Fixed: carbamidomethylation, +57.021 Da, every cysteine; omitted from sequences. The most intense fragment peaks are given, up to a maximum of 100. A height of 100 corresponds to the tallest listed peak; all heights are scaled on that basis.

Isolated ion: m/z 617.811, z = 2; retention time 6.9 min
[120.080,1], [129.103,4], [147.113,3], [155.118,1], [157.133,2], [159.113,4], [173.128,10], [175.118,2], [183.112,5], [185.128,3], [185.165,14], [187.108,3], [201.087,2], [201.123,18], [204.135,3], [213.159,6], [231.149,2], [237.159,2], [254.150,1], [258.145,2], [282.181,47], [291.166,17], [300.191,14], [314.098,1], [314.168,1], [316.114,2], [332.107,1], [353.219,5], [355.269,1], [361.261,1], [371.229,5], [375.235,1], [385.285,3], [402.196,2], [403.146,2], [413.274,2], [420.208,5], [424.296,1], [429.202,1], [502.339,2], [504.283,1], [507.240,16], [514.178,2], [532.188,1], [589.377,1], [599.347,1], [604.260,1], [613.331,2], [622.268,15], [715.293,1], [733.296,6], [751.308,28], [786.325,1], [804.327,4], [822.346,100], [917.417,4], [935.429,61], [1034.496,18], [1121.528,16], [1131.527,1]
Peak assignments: y1 (147.113), y2 (204.135), y3 (291.166), y4 (420.208), y5 (507.240), y6 (622.268), y7 (751.308), y8 (822.346), y9 (935.429), y10 (1034.496), y11 (1121.528), b2 (201.123), b3 (300.191), b4 (413.274), y1-H2O (129.103), y2-NH3 (187.108), y4-H2O (402.196), y6-H2O (604.260), y7-H2O (733.296), y9-H2O (917.417), b2-H2O (183.112), b3-H2O (282.181), a2 (173.128), internal-IA-CO (157.133), internal-IA (185.128), internal-VI-CO (185.165), internal-AE (201.087), internal-VI (213.159), internal-EDS-H2O (314.098), internal-IAE (314.168), internal-AED (316.114), internal-EDS (332.107), internal-SVIA (371.229), internal-AEDS (403.146)
Proposed peptide: LSVIAEDSESGK
ID confidence: 99%
Could also be: none
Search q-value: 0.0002; Neutral mass: 1233.607 Da; Order not fixed by the main ion series: none

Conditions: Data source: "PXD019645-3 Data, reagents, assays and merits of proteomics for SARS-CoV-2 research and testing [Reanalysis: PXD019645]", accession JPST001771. The sample: material: cells. Enzyme used for proteolysis: trypsin. The experiment used Orbitrap Fusion Lumos as its mass spectrometer.